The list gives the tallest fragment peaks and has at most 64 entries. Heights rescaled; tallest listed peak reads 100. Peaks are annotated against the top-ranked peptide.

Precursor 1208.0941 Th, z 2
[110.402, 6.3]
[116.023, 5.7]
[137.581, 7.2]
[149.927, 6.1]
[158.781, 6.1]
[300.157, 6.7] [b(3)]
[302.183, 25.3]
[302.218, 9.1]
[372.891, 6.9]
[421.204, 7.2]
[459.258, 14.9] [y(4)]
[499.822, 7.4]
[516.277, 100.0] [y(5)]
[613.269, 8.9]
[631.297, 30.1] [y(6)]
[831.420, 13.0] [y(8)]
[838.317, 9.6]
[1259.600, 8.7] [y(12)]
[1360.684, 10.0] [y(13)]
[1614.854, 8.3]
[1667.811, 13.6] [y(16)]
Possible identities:
  EGLM[+15.9949]TTVHAVTATQQTVDGPSQK (confidence 0.90)
Modified residues: oxidation on M4; Elemental formula: C100H167N29O38S; Mass error: -0.5 ppm; Bond coverage: 8 of 22; Observed mass: 2414.174 Da

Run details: Sampled organism(s): Phaeodactylum tricornutum. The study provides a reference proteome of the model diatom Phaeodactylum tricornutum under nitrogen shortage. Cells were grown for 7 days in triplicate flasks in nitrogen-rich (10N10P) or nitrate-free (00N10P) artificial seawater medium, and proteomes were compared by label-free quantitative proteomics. Conditions of this sample: strain: Pt1 CCMP2561; material: cells; time: 7 days. Peptides were generated by digestion with trypsin. The fragmentation method was HCD, and the measurements were made on Q Exactive HF.